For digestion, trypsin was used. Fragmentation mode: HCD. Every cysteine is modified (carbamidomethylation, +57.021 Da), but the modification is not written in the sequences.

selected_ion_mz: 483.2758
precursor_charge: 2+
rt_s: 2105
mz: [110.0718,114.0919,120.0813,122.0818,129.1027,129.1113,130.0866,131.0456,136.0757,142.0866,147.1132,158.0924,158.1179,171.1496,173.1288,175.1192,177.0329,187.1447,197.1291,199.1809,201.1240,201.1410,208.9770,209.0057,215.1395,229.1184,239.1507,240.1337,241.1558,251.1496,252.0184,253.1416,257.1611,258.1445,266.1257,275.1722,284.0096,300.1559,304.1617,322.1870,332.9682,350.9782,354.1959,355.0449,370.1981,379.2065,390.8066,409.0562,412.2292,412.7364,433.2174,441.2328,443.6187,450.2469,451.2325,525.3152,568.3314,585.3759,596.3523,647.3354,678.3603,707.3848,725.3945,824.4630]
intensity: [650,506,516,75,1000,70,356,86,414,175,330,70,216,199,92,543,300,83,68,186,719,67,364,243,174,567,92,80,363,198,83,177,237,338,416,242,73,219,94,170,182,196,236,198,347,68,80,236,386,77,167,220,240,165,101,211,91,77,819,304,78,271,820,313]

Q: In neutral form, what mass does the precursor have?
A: The m/z less the proton mass (1.00728), all multiplied by 2, is 964.537 Da.

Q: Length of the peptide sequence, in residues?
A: Length: 8 residues.

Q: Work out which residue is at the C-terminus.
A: Lysine, symbol K.

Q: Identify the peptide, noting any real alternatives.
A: [Acetyl]-VVEALHQK (very high, 99%)

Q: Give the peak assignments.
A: 147.1132 is y1, 275.1722 is y2, 412.2292 is y3, 525.3152 is y4, 596.3523 is y5, 725.3945 is y6, 824.4630 is y7, 412.7364 is y7++, 142.0866 is b1, 241.1558 is b2, 370.1981 is b3, 441.2328 is b4, 129.1027 is y1-H2O, 130.0866 is y1-NH3, 257.1611 is y2-H2O, 258.1445 is y2-NH3, 707.3848 is y6-H2O, 354.1959 is y6-H2O++, 114.0919 is a1, 300.1559 is int. VEA, 322.1870 is int. ALH, 379.2065 is int. LHQ, 450.2469 is int. ALHQ, 451.2325 is int. EALH, 110.0718 is H immonium

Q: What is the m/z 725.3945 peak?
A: What appears at m/z 725.3945 is y6, namely the last 6 residues (EALHQK), charge 1+.

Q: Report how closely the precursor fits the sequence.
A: A theoretical m/z of 483.2744 puts the error at +3.0 ppm.

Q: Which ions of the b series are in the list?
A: b1, b2, b3 and b4.